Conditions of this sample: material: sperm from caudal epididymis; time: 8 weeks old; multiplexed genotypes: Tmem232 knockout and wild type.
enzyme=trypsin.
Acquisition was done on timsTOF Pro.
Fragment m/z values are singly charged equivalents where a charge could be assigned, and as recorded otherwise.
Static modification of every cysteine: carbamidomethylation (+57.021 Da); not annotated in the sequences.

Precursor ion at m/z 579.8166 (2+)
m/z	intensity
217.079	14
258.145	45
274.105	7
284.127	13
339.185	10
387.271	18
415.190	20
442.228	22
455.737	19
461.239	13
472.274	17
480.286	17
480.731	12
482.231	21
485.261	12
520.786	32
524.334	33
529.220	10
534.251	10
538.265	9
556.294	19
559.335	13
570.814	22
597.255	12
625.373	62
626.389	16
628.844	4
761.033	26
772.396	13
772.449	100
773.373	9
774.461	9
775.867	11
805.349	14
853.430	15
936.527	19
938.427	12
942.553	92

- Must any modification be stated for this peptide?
  No modifications to list.

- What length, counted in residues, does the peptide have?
  Length: 10 residues.

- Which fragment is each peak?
  387.271 (y3), 524.334 (y4), 625.373 (y5), 772.449 (y6), 942.553 (y8), 217.079 (b2), 274.105 (b3), 534.251 (b5), 520.786 (y9-NH3++), 853.430 (b8-H2O), 570.814 (precursor-H2O++)

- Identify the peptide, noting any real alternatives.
  TDGLFTHVLR (firm)

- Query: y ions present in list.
  y3, y4, y5, y6 and y8.